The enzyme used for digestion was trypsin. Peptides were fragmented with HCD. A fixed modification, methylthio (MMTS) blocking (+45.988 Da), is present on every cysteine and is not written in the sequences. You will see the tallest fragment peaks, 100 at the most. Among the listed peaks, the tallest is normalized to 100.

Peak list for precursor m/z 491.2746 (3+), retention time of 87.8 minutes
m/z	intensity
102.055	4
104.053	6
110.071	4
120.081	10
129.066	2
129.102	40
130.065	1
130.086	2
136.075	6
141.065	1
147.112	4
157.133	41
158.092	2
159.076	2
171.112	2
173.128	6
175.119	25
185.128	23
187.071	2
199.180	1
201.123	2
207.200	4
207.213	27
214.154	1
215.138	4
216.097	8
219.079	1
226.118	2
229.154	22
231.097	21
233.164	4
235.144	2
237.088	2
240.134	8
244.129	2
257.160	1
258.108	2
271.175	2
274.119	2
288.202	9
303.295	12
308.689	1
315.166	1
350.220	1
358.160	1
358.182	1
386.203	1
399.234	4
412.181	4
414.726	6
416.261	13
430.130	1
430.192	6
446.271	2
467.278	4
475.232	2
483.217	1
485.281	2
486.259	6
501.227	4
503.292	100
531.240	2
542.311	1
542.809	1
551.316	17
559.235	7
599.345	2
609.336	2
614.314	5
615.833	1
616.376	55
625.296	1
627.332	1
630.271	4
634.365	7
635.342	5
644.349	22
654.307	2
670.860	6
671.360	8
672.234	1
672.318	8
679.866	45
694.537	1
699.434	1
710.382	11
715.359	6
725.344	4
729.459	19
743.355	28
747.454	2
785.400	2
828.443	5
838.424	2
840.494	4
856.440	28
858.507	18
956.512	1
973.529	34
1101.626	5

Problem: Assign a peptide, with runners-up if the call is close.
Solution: LAGEKDELLSQIR (0.99)

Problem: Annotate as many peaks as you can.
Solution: y4 at 503.292, y5 at 616.376, y12++ at 679.866, a2 at 157.133, y8 at 973.529, b8 at 856.440, b7 at 743.355, y1 at 175.119, b2 at 185.128, y11++ at 644.349, y6 at 729.459, y7 at 858.507, y9++ at 551.316, y3 at 416.261, y2 at 288.202, y12-H2O++ 13C at 671.360, internal SQ at 216.097, internal GEKD at 430.192, internal LS-CO at 173.128, a7 at 715.359, y12-H2O++ at 670.860, y9 at 1101.626, y11-H2O++ at 635.342, b6 at 614.314, a8 at 828.443, y7-H2O at 840.494, Imm-E at 102.055, b7-H2O at 725.344, y3-NH3 at 399.234, y2-NH3 at 271.175, internal LS at 201.123, internal KD at 244.129, y1-NH3 at 158.092, internal AG at 129.066, y5-NH3 at 599.345, internal AGE at 258.108, internal GE at 187.071, y4-H2O at 485.281, internal GE-CO at 159.076, b8-H2O at 838.424, internal DEL at 358.160, y10++ at 615.833, a3 at 214.154, y9-H2O++ 13C at 542.809, y9-H2O++ at 542.311, y5++ at 308.689, internal AGEK at 386.203, internal GEK at 315.166

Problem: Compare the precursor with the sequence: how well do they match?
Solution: Computed m/z 491.2753, giving -1.5 ppm error.

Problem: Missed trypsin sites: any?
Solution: 1 in total, after K5.